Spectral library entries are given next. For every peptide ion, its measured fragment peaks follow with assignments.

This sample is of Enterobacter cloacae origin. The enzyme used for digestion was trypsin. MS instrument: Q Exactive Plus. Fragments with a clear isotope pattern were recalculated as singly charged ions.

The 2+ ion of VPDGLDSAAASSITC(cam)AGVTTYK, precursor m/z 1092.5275
168.018	2	?
169.134	4	a2
173.679	2	?
197.129	6	b2
213.088	5	PD internal
230.241	2	?
270.109	5	PDG internal
310.177	5	y2
312.156	3	b3
331.176	6	?
348.122	2	?
355.201	3	?
369.177	2	b4
383.194	12	PDGL internal
385.174	2	?
411.227	8	y3
454.269	7	a5
480.211	4	?
482.264	5	b5
498.221	30	PDGLD internal
512.273	18	y4
558.010	2	?
567.247	3	?
574.260	3	?
597.290	15	b6
620.271	2	?
656.294	5	?
668.366	12	y6
684.323	3	b7
727.345	7	?
730.611	3	?
739.399	5	y7
755.359	6	b8
787.370	4	?
798.373	9	?
799.389	2	?
826.394	5	b9
897.431	4	b10
899.435	8	y8
929.447	2	?
966.457	6	b11-H2O
1000.475	25	y9
1033.993	3	y21-H2O++
1044.505	5	?
1053.502	3	b12-H2O
1061.991	2	?
1084.523	3	?
1114.555	4	?
1200.593	21	y11
1287.620	35	y12
1289.620	2	?
1340.665	3	y13-H2O
1358.663	44	y13
1429.716	20	y14
1430.700	22	?
1500.745	8	y15
1501.725	9	?
1587.778	21	y16
1702.799	12	y17
1704.821	5	?
1987.959	3	y20
1989.908	3	?
2084.993	25	y21
2184.062	100	parent
Assignment confidence: 0.99

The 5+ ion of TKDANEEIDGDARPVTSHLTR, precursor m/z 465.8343
169.134	2	PV-CO internal
173.056	2	DG internal
175.119	4	y1
183.113	2	VT-H2O internal
197.129	6	PV internal
199.181	8	?
201.124	4	VT internal
215.140	3	LT internal
227.176	2	?
229.119	2	ID internal
230.151	2	b2
241.082	2	?
243.122	2	?
276.168	3	y2
283.141	3	?
286.153	2	?
350.187	3	?
362.028	3	?
369.190	4	?
389.252	11	y3
415.892	2	?
416.219	4	b4
432.088	3	?
437.243	9	y12+++
455.759	2	y8++
501.242	7	?
505.760	3	?
506.256	3	?
513.232	2	b5-NH3
515.228	2	?
526.312	12	y4
581.307	3	?
590.304	3	?
602.305	3	?
613.345	9	y5
616.270	6	?
642.278	3	b6-NH3
659.302	7	b6
699.372	3	?
703.864	2	y13-H2O++
711.347	2	?
714.381	4	?
718.367	2	?
719.365	3	?
763.339	10	?
771.322	3	b7-NH3
788.340	3	b7
874.378	6	?
891.399	4	?
899.429	2	?
910.514	6	y8
992.496	2	?
1008.492	3	?
1019.491	7	?
1045.476	4	?
1132.579	3	?
1137.652	63	y10
1252.677	8	y11
1309.702	30	y12
1406.718	6	y13-H2O
1424.728	100	y13
1537.814	4	y14
1630.843	2	?
1648.856	5	y15-H2O
Assignment confidence: 0.99

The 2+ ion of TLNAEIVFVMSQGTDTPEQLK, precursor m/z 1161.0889
186.088	11	NA internal
187.144	7	a2
215.139	7	b2
260.197	5	y2
315.130	13	NAE internal
329.182	13	b3
355.161	13	PEQ internal
371.227	6	y3-NH3
383.191	6	b4-NH3
388.256	8	y3
400.220	14	b4
428.214	15	LNAE internal
468.243	4	PEQL internal
484.242	5	?
494.225	8	?
511.252	20	b5-H2O
512.240	14	b5-NH3
527.283	9	?
529.263	32	b5
597.327	8	y5-NH3
607.310	8	?
610.313	9	?
614.352	99	y5
624.337	17	b6-H2O
625.325	15	b6-NH3
628.332	8	?
642.348	24	b6
706.379	6	?
715.401	51	y6
723.407	10	b7-H2O
724.395	12	b7-NH3
741.417	17	b7
757.381	8	?
773.422	5	?
775.398	6	?
830.428	14	y7
853.446	5	?
870.476	7	b8-H2O
871.464	12	b8-NH3
874.467	5	?
888.486	16	b8
931.476	14	y8
970.520	8	b9-NH3
971.508	5	?
987.553	10	b9
988.496	62	y9
1099.532	18	y10-NH3
1116.561	14	y10
1118.591	6	b10
1150.546	4	?
1203.586	69	y11
1316.630	5	?
1317.612	7	y12-NH3
1334.627	100	y12
1416.666	5	y13-NH3
1433.692	63	y13
1561.760	6	?
1563.746	6	y14-NH3
1580.764	98	y14
1661.813	10	y15-H2O
1679.830	69	y15
1792.914	22	y16
1921.963	7	y17
2323.123	5	?
Assignment confidence: 0.99